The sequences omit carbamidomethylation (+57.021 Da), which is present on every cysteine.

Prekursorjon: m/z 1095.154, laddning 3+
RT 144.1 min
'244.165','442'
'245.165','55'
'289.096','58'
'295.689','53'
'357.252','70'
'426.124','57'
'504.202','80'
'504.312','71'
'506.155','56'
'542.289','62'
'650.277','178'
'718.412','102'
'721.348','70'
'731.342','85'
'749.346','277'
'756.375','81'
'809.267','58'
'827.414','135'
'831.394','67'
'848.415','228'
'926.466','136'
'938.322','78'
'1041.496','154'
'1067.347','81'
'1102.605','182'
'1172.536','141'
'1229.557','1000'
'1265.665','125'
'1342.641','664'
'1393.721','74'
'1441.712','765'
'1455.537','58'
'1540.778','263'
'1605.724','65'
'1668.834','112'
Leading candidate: CTEDMTAEELQQFFCQYGEVVDVFIPK
Assignment confidence: 0.90
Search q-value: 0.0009
Precursor neutral mass: 3282.440 Da
Peak assignments:
y(2): 244.165
y(3): 357.252
y(4): 504.312
b(4): 506.155
y(6): 718.412
b(7): 809.267
b(8): 938.322
b(9): 1067.347
y(10): 1102.605
y(20)-NH3²⁺: 1229.557
y(11): 1265.665
y(12): 1393.721

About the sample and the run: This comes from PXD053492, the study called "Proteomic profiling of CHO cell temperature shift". This one is from Cricetulus griseus. Sample conditions: strain: CHO-K1 (monoclonal antibody producing); material: cells; medium: SFM-II; treatment: temperature shift to 31 °C. The peptides result from digestion with trypsin. MS2 spectra: HCD, acquired on Orbitrap Eclipse.